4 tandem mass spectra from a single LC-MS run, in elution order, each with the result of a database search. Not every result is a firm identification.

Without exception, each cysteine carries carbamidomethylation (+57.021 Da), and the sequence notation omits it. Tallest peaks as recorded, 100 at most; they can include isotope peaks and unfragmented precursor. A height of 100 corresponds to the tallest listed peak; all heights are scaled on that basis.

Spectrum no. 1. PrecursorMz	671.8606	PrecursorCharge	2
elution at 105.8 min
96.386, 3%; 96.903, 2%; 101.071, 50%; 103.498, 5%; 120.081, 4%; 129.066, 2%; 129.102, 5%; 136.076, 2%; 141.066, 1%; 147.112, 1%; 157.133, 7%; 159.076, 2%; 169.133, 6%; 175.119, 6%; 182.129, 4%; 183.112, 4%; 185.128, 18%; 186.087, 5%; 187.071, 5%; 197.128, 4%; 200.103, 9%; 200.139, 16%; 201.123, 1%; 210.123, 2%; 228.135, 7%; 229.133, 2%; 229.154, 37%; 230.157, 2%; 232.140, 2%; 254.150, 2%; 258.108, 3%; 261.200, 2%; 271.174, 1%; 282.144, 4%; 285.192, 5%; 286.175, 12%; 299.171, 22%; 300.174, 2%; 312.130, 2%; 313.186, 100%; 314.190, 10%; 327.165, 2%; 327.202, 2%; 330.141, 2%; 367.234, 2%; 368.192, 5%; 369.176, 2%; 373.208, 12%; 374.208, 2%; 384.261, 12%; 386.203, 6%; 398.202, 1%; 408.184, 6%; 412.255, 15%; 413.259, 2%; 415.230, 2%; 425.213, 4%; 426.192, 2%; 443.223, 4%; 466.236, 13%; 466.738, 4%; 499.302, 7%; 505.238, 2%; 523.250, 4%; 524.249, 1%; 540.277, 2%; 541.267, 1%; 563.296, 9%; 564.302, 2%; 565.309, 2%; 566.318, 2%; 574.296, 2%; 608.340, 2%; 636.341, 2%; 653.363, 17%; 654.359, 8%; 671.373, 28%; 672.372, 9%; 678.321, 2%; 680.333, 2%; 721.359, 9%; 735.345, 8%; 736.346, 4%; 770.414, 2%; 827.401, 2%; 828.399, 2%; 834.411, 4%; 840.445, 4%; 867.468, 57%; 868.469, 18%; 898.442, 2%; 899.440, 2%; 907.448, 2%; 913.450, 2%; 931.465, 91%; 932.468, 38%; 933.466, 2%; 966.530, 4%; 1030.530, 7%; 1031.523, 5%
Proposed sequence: unidentified

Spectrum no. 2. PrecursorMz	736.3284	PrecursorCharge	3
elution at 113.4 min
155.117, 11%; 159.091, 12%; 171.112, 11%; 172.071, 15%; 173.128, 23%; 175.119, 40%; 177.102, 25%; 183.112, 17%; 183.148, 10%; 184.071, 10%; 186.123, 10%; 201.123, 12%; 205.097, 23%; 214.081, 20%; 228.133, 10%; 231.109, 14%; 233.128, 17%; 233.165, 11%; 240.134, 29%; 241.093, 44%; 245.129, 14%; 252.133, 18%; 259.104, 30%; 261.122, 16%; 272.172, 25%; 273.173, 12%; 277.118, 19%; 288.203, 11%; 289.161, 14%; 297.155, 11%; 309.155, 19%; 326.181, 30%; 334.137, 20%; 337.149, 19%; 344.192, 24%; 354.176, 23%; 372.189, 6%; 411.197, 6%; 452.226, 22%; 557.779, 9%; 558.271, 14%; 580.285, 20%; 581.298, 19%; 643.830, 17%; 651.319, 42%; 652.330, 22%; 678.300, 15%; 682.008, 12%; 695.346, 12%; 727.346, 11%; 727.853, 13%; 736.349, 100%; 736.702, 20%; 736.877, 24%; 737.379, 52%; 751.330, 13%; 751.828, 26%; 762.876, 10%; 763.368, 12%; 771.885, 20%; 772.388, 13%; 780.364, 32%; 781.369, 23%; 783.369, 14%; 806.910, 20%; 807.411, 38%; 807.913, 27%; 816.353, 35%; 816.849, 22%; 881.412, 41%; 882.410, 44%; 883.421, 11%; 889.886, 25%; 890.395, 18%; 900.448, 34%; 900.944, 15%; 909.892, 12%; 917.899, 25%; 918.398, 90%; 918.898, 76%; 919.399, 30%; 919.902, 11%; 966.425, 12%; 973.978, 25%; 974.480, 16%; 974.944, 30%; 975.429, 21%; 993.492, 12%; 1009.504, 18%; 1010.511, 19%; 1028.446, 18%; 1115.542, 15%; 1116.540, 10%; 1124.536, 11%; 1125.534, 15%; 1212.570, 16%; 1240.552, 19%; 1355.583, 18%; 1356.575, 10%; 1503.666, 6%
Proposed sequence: GGGSLGFEFDDDKTEAQYNR as its M+1 isotope
Certainty: 0.99
Alternatives: none found
Bonds covered: 13 of 19; Residues the ladder does not order: G6-E8, F9-D11
Peak annotations:
- y1, 175.119
- y2, 289.161
- y3, 452.226
- y4, 580.285
- y5, 651.319
- y6, 780.364
- y7, 881.412
- y8, 1009.504
- y9, 1124.536
- y12²⁺, 751.330
- y15²⁺, 917.899
- b3, 172.071
- b4, 259.104
- b5, 372.189
- b4-H2O, 241.093
- b5-H2O, 354.176
- b6-H2O, 411.197
- b7-H2O, 558.271
- a4, 231.109
- a5, 344.192
- int(GFE), 334.137
- y12²⁺+i, 751.828
- y6+i, 781.369
- y7+i, 882.410
- y7+2i, 883.421
- y15²⁺+i, 918.398
- y15²⁺+2i, 918.898
- y15²⁺+3i, 919.399
- y8+i, 1010.511
- y9+i, 1125.534

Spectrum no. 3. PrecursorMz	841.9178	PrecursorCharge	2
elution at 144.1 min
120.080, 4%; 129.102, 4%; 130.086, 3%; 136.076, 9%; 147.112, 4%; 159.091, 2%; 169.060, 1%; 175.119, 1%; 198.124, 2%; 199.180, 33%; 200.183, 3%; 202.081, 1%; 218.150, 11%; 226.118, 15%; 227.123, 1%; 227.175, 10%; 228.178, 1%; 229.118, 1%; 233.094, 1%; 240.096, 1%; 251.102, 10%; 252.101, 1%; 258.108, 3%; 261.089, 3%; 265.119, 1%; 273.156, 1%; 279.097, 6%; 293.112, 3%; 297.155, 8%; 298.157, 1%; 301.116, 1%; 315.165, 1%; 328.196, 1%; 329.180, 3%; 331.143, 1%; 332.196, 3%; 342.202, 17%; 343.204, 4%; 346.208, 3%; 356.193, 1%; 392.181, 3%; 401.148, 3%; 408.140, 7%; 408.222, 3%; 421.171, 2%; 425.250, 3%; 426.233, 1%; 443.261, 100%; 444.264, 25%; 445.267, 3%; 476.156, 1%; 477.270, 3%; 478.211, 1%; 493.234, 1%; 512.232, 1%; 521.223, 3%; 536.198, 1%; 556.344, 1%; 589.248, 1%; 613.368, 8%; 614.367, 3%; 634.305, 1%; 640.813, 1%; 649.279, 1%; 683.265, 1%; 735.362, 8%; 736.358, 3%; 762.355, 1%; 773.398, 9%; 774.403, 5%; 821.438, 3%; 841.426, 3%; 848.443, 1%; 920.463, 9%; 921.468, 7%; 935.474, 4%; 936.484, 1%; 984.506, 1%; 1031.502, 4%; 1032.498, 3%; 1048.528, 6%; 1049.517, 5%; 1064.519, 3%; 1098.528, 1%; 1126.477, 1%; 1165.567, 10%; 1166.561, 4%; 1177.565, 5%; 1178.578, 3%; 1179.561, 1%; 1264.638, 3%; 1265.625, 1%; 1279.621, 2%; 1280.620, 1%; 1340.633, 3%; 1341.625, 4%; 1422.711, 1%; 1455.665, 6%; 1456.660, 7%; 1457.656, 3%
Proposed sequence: LIDYEQFCGIPQAK as its M+1 isotope
Certainty: 0.99
Alternatives: none found
Bonds covered: 12 of 13; Residues the ladder does not order: none
Peak annotations:
- y1, 147.112
- y2, 218.150
- y3, 346.208
- y4, 443.261
- y5, 556.344
- y6, 613.368
- y7, 773.398
- y8, 920.463
- y9, 1048.528
- y10, 1177.565
- y11, 1340.633
- y12, 1455.665
- b2, 227.175
- b3, 342.202
- b5, 634.305
- b9, 1126.477
- y1-H2O, 129.102
- y1-NH3, 130.086
- y3-H2O, 328.196
- y3-NH3, 329.180
- y4-H2O, 425.250
- y4-NH3, 426.233
- y9-NH3, 1031.502
- a2, 199.180
- int(PQ-CO), 198.124
- int(PQ), 226.118
- int(ID), 229.118
- int(EQ-H2O), 240.096
- int(DY-CO), 251.102
- int(EQ), 258.108
- int(YE-CO), 265.119
- int(DY), 279.097
- int(YE), 293.112
- int(PQA), 297.155
- int(CGI), 331.143
- int(IDY), 392.181
- int(DYE), 408.140
- int(YEQ), 421.171
- int(FCGI), 478.211
- int(IDYE), 521.223
- int(DYEQ), 536.198
- Imm-F, 120.080
- Imm-Y, 136.076
- a2+i, 200.183
- int(PQ)+i, 227.123
- b2+i, 228.178
- int(PQA)+i, 298.157
- b3+i, 343.204
- y4+i, 444.264
- y4+2i, 445.267
- y6+i, 614.367
- y7+i, 774.403
- y8+i, 921.468
- y9-NH3+i, 1032.498
- y10+i, 1178.578
- y11+i, 1341.625
- y12+i, 1456.660
- y12+2i, 1457.656

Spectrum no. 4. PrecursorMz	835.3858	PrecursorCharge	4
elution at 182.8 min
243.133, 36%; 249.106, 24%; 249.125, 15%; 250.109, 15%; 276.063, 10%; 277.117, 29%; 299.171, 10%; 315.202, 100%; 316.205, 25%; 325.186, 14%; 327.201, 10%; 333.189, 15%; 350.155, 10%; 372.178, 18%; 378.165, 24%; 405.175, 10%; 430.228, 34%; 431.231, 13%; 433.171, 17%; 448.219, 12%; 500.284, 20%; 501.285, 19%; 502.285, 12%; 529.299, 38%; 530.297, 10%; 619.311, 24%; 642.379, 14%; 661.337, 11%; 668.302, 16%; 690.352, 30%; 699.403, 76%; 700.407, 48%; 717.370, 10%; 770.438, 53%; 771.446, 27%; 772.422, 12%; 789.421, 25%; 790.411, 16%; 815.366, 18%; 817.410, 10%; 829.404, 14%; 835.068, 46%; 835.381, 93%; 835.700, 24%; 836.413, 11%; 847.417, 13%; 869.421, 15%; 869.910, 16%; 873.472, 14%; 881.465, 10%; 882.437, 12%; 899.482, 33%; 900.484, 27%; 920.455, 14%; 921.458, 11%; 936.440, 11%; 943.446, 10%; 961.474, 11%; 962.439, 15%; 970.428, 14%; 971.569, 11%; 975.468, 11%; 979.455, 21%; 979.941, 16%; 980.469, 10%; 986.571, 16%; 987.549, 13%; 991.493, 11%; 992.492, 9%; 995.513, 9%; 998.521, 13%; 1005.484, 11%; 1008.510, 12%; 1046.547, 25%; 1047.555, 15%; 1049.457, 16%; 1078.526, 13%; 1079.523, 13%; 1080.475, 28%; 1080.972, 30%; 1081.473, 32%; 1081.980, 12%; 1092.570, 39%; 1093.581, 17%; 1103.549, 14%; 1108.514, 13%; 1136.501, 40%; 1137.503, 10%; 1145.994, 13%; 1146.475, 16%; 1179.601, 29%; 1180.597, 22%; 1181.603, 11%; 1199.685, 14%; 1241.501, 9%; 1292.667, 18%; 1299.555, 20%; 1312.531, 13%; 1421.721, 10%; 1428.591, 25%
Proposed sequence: VKEKDFNVGYNAAN[Deamidated]GEFCDM[Oxidation]FDAGIVDPAK
Certainty: 0.30
Alternatives: VKEKDFNVGYN[Deamidated]AANGEFCDM[Oxidation]FDAGIVDPAK (0.30); VKEKDFN[Deamidated]VGYNAANGEFCDM[Oxidation]FDAGIVDPAK (0.20); VKEKDFNVGYNAANGEFCDM[Oxidation]FDAGIVDPAK as its M+1 isotope (0.10)
Peak annotations (best match):
- y3, 315.202
- y4, 430.228
- y5, 529.299
- y6, 642.379
- y7, 699.403
- y8, 770.438
- b19²⁺, 1080.475
- b26³⁺, 970.428
- prec⁴⁺, 835.381
- y3+i, 316.205
- y4+i, 431.231
- y7+i, 700.407
- y8+i, 771.446
- b19²⁺+i, 1080.972
- b19²⁺+2i, 1081.473
- b19²⁺+3i, 1081.980

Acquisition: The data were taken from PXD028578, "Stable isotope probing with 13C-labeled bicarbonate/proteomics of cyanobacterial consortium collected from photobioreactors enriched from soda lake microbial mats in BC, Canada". Experimental condition: organism: cyanobacterial consortium (Candidatus Phormidium alkaliphilum with heterotrophic bacteria); material: cell pellet; treatment: 13C-bicarbonate (2% 13C); setting: stirred photobioreactor, 16:8 h light:dark. The digestion used trypsin. How were the spectra acquired? On Q Exactive, using HCD.